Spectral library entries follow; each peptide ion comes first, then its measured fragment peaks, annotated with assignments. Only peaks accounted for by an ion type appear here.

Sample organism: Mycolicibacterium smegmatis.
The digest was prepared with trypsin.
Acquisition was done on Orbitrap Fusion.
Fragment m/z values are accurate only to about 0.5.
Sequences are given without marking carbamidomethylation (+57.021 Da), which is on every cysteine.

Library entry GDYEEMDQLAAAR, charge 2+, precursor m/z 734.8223
136.15 100 Imm-Y
158.13 12 y(1)-NH3
173.02 10 b(2)
175.10 35 y(1)
246.17 17 y(2)
315.19 10 y(6)²⁺
317.26 19 y(3)
501.40 19 y(5)
629.35 22 y(6)
630.32 11 y(6) M+1
744.51 21 y(7)
875.49 35 y(8)
876.48 25 y(8) M+1
1004.50 36 y(9)
1005.53 26 y(9) M+1
1133.57 16 y(10)
ID confidence: 99%

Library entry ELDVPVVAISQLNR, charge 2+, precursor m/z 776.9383
175.19 31 y(1)
215.10 26 a(2)
225.21 24 b(2)-H2O
289.21 20 y(2)
340.26 42 b(3)-H2O
358.19 28 b(3)
385.23 14 y(3)-NH3
429.23 17 a(4)
617.35 26 y(5)
801.42 20 y(7)
900.61 20 y(8)
1096.70 100 y(10)
1097.65 62 y(10) M+1
ID confidence: 99%

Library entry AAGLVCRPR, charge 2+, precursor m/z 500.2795
143.06 66 b(2)
157.07 7 y(1)-H2O
175.12 34 y(1)
200.08 64 b(3)
255.12 14 y(2)-NH3
272.18 53 y(2)
313.24 35 b(4)
344.21 13 y(5)²⁺
384.30 10 a(5)
400.68 9 y(6)²⁺
412.23 15 b(5)
429.36 58 y(7)²⁺
464.89 53 y(8)²⁺
491.64 31 prec-H2O²⁺
571.32 100 y(4)-NH3
588.30 20 y(4)
670.38 82 y(5)-NH3
671.39 19 y(5)-NH3 M+1
687.43 20 y(5)
688.31 9 y(5) M+1
728.41 17 b(7)
797.59 6 a(8)
857.54 12 y(7)
ID confidence: 99%

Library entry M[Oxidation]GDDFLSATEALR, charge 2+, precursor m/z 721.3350
175.16 14 y(1)
205.17 16 b(2)
270.20 14 y(2)-H2O
320.21 16 b(3)
359.15 23 y(3)
417.15 8 b(4)-H2O
435.11 18 b(4)
582.21 5 b(5)
589.48 20 y(5)
660.38 18 y(6)
730.36 12 y(7)-NH3
747.44 100 y(7)
748.45 13 y(7) M+1
860.55 56 y(8)
861.57 6 y(8) M+1
1007.57 29 y(9)
1122.69 15 y(10)
1123.60 5 y(10) M+1
ID confidence: 99%

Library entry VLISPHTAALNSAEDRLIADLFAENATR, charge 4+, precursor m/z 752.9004
120.20 34 Imm-F
175.13 26 y(1)
185.16 90 a(2)
213.18 61 b(2)
347.20 14 y(3)
444.24 14 y(4)-NH3
461.27 43 y(4)
462.19 13 y(4) M+1
590.25 46 y(5)
591.29 22 y(5) M+1
661.30 87 y(6)
662.32 33 y(6) M+1
791.42 15 y(7)-NH3
808.46 50 y(7)
809.49 26 y(7) M+1
838.62 35 b(16)²⁺
895.19 30 b(17)²⁺ or y(25)³⁺
903.27 24 y(16)²⁺
921.41 23 y(8)
922.53 13 y(8) M+1
951.98 23 b(18)²⁺
1003.68 36 y(18)²⁺ or b(10)
1044.80 100 b(20)²⁺
1096.05 27 y(20)²⁺
1101.43 31 b(21)²⁺
1131.35 32 y(21)²⁺
1181.85 48 y(22)²⁺
ID confidence: 99%

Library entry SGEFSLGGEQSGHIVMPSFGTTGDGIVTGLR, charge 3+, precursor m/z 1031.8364
145.11 38 b(2)
157.03 21 y(1)-H2O
173.06 37 y(3)²⁺
175.20 38 y(1)
274.07 83 b(3)
393.20 19 a(4)
446.27 31 y(4)
490.16 30 b(5)-H2O
545.37 38 y(5)
715.46 100 y(7)
716.53 29 y(7) M+1
739.47 29 y(15)²⁺
830.63 29 y(8)
848.45 20 b(17)-H2O²⁺
887.63 55 y(9)
888.52 21 y(9) M+1
979.59 25 y(19)²⁺
988.59 39 y(10)
1089.60 25 y(11)
1146.60 74 y(12)
1147.56 26 y(12) M+1
1237.20 31 y(25)²⁺
1275.47 23 b(26)²⁺
1293.87 24 y(26)²⁺
1337.66 34 y(27)²⁺
ID confidence: 99%